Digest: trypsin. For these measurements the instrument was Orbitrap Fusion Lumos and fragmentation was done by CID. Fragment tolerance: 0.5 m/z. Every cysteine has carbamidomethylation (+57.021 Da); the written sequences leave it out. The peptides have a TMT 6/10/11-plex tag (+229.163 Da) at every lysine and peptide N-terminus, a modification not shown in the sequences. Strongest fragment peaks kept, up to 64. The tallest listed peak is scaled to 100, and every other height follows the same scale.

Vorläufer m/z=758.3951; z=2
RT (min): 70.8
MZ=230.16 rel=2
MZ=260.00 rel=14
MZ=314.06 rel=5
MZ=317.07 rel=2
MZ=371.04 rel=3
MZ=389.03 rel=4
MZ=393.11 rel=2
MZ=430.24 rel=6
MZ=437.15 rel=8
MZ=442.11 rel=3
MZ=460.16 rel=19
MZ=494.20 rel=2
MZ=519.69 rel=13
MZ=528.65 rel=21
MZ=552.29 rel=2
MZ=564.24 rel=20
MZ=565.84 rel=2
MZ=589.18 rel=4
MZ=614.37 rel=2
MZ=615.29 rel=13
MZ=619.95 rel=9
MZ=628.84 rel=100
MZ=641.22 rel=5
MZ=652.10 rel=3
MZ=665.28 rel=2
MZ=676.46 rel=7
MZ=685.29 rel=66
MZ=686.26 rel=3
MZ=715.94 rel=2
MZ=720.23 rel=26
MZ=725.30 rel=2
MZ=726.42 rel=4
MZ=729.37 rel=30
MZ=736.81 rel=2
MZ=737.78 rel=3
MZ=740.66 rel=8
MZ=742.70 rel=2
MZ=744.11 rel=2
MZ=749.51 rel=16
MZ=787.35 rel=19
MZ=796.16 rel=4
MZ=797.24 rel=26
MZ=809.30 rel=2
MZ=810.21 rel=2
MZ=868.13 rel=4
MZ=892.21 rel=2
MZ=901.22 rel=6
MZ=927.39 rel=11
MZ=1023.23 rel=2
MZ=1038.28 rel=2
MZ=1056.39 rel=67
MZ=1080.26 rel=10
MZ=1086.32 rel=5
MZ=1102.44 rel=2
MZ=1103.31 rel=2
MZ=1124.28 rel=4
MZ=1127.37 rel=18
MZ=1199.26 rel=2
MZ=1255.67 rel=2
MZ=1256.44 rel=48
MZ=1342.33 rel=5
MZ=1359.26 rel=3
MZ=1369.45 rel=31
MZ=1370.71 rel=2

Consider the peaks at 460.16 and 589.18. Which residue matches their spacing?
That is a gap of 129.02, so it matches glutamate (E) (residue mass 129.04).

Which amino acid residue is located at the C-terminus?
Q, that is, glutamine.

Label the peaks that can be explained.
b(8)+ (1056.39), b(10)+ (1256.44), b(11)+ (1369.45), b(5)+ (729.37), y(4)+ (460.16), y(7)+ (787.35), b(9)+ (1127.37), precursor-H2O++ (749.51), y(2)+ (260.00), b(4)+ (615.29), b(7)+ (927.39), y(8)+ (901.22), b(2)+ (430.24), y(10)+ (1086.32), y(3)+ (389.03), y(5)+ (589.18), y(3)-H2O+ (371.04), y(4)-H2O+ (442.11), b(1)+ (317.07), y(11)+ (1199.26)

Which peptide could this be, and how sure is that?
{"SLGQNPTEAELQ": "99%"}

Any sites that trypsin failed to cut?
None were missed.

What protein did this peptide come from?
Calmodulin-1 (Calm1, P0DP26), residues 39 to 50; the same sequence is also encoded elsewhere (other genes: 2).